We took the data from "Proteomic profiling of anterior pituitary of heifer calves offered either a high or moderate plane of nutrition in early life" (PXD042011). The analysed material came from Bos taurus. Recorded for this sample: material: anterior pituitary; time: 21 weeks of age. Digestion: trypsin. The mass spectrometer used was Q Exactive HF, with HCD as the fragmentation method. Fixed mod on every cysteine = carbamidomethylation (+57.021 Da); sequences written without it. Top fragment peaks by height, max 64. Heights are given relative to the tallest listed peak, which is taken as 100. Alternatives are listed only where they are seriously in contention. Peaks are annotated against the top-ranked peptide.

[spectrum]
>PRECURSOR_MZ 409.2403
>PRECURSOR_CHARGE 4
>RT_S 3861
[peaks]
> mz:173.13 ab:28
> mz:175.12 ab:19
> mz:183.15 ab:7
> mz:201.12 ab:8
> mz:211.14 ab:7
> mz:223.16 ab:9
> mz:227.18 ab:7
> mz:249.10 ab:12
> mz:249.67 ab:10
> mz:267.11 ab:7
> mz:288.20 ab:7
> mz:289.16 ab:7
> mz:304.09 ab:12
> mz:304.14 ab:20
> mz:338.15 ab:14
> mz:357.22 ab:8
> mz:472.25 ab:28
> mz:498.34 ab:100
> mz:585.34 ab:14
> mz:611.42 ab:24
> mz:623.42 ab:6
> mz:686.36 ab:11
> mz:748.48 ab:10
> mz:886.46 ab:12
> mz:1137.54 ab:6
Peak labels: 175.12: y1 +R | 288.20: y2 +L | 498.34: y4 +PL | 249.67: y4^2 | 611.42: y5 +L | 748.48: y6 +H | 201.12: b2 +SL | 357.22: b3 +R | 472.25: b4 +D | 585.34: b5 +L | 886.46: b8 +TAE | 173.13: a2 | 183.15: internal LP-CO | 211.14: internal LP | 249.10: internal EH-H2O | 267.11: internal EH | 338.15: internal AEH
Possible identities:
- SLRDLTAEHLPLLR, probability 0.99
Mods: none; Theoretical neutral mass: 1632.9311 Da; Protein match: m7GpppX diphosphatase (DCPS, Q8MJJ7); Protein positions: 229-242; Organism: Bos taurus; Measured neutral mass: 1632.932 Da; Residues whose order the peaks leave open: S1-L2, T6-E8, P11-L12